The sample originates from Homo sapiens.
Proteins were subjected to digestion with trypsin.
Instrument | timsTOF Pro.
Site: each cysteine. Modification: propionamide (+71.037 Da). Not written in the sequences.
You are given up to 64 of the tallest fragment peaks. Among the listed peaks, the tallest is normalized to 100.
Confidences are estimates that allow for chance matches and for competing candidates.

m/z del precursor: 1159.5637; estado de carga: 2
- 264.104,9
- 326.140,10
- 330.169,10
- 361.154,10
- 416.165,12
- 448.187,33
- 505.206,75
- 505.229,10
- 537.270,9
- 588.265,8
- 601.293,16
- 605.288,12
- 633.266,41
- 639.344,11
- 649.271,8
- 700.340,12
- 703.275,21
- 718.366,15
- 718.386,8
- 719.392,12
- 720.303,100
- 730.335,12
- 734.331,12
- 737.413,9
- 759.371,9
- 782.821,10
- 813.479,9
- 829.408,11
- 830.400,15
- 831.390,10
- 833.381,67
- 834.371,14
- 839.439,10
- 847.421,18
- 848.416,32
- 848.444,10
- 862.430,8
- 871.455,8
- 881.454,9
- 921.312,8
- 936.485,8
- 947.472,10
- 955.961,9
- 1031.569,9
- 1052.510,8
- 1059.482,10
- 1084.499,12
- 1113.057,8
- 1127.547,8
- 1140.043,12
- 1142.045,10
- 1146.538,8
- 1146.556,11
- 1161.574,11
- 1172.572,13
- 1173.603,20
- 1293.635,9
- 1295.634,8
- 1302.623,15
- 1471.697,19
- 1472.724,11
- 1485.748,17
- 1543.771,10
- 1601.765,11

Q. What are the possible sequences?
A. FQTIDIEPDIEALLSQGPSCA (99%)

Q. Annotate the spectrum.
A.
720.30 → y7
505.21 → y5
833.38 → y8
633.27 → y6
448.19 → y4
703.28 → y7-NH3
1471.70 → y14
847.42 → b7
1485.75 → b13
830.40 → b7-NH3
1172.57 → b10
605.29 → b5
829.41 → b7-H2O
1059.48 → b9
264.10 → y2
718.39 → b6
1146.54 → y11
588.27 → b5-NH3

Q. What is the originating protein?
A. Glutathione peroxidase 1 (GPX1, P07203), residues 183 to 203.

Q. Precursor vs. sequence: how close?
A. The error is -0.8 ppm relative to the theoretical m/z of 1159.5647.